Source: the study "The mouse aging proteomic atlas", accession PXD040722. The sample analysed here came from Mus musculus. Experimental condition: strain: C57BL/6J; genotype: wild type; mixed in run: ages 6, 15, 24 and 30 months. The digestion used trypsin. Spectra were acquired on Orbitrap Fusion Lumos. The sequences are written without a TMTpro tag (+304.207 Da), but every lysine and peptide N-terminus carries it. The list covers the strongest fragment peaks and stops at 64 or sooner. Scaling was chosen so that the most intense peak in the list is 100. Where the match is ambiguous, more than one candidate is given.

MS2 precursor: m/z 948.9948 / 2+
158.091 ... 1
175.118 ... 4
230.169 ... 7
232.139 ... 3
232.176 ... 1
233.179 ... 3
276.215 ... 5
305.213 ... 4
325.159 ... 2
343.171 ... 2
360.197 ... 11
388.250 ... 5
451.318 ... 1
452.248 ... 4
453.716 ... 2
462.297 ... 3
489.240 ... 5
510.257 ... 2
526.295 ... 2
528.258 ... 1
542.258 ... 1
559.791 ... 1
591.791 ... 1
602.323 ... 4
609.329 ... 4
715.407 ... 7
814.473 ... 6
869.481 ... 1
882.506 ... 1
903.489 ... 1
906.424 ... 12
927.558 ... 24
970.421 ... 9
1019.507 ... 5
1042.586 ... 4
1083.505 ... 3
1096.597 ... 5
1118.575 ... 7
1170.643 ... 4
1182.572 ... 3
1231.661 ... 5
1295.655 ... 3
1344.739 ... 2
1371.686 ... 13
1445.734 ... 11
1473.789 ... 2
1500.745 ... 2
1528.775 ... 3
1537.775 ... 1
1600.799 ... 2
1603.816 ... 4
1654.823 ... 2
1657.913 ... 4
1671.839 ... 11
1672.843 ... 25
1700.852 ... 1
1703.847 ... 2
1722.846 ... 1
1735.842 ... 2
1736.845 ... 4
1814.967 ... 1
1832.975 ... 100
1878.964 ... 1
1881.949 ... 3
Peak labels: 175.118 is y1 +R; 232.139 is y2 +G; 360.197 is y3 +Q; 489.240 is y4 +E; 602.323 is y5 +L; 715.407 is y6 +L; 814.473 is y7 +V; 927.558 is y8 +I; 1042.586 is y9 +D; 1170.643 is y10 +Q; 1445.734 is y12 +GW(diox); 452.248 is b1 +M(ox); 970.421 is b5; 1083.505 is b6 +I; 1182.572 is b7 +V; 1295.655 is b8 +L; 1537.775 is b10 +LE; 1722.846 is b12 +QG; 158.091 is y1-NH3; 343.171 is y3-NH3; 1371.686 is y11-NH3; 906.424 is b5-CH4SO; 1019.507 is b6-CH4SO; 1118.575 is b7-CH4SO; 1231.661 is b8-CH4SO; 1344.739 is b9-CH4SO; 1473.789 is b10-CH4SO; 305.213 is cleaved tag
Peptide candidates:
- M(ox)GW(diox)QDIVLLEQGR (probable)
Modified residues: oxidation on M1 and dioxidation on W3
Formula: C76[13C]7H134N20[15N]2O26S
Precursor error: +0.8 ppm
Share of listed intensity explained: 43%
Bond coverage: 11 of 12
From protein: Pyruvate dehydrogenase phosphatase regulatory subunit, mitochondrial (Pdpr, Q7TSQ8)
Location: 63-75
Protein's organism: Mus musculus
Observed mass: 1895.975 Da
Residues whose order the peaks leave open: G2-W3